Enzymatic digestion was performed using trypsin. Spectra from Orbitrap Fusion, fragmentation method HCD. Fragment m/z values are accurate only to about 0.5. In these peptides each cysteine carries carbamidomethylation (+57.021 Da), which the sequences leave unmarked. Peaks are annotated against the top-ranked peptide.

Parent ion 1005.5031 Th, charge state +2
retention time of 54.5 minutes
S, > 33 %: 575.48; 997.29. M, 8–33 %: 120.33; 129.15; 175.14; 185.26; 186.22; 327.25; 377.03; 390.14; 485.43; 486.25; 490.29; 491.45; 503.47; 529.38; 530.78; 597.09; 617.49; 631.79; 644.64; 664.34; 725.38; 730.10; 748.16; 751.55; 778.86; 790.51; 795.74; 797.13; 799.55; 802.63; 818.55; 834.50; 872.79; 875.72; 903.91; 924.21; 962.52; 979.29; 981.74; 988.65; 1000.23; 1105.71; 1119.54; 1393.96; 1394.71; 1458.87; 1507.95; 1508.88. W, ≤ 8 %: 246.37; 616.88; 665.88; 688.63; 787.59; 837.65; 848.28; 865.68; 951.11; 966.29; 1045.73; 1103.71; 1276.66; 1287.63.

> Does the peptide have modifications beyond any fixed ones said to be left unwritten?
None to report.

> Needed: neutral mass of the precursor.
2008.992 Da, found by subtracting 1.00728 from the m/z and multiplying the difference by 2.

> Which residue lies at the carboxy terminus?
R, arginine.

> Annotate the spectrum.
246.37 = y2 +AR; 575.48 = y5 +SQN; 688.63 = y6 +I; 802.63 = y7 +N; 1393.96 = y13; 1507.95 = y14 +N; 903.91 = y17^2 +GKL; 503.47 = b5; 617.49 = b6 +N; 834.50 = b8 +GC; 1045.73 = y9-NH3; 485.43 = b5-H2O

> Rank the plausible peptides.
FGGKLNGCGGFINISQNAR
Confidence in the match: 99%

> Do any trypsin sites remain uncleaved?
1 altogether: after K4.

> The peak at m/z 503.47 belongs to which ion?
The identity of the m/z 503.47 peak is b5: the first 5 residues (FGGKL), charge 1+.